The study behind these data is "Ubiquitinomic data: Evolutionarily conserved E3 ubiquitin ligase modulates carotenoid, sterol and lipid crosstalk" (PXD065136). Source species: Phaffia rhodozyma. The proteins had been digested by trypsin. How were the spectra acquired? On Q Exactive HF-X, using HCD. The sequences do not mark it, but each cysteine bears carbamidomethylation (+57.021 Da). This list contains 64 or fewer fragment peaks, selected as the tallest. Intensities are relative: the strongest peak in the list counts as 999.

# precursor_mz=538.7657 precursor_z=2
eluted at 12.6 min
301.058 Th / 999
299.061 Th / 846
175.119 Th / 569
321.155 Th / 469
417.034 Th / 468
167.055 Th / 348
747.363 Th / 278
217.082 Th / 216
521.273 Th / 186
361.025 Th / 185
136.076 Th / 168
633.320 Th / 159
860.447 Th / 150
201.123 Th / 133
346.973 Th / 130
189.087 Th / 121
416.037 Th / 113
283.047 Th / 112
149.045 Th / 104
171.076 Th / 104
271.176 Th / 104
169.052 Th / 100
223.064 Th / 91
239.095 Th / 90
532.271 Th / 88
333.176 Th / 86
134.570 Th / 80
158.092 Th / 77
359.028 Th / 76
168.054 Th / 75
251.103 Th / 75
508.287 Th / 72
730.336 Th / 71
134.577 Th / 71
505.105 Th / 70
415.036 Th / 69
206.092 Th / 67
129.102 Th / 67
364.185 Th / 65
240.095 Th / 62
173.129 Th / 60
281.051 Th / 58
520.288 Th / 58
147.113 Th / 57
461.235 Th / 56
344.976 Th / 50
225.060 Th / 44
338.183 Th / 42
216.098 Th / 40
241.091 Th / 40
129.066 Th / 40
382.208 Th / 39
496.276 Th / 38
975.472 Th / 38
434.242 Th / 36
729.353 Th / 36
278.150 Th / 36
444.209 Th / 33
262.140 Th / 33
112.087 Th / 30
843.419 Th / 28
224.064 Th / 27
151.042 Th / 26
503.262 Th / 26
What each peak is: y1-H2O (129.102), y1 (147.113), a2 (189.087), b2 (217.082), y3 (333.176), b4 (444.209), y4 (461.235), y5 (532.271), y6 (633.320), y7-H2O (729.353), y7-NH3 (730.336), y7 (747.363), y8-NH3 (843.419), y8 (860.447), y9 (975.472)
Top hit: TDINTAQGEK
Est. probability: 0.99
Molecular formula: C43H73N13O19
Monoisotopic mass: 1075.5146 Da
Error: +2.1 ppm
Intensity explained: 18%
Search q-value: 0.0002
Taxon: Phaffia rhodozyma
Neutral mass: 1075.517 Da
Order not shown by the fragments: G8-E9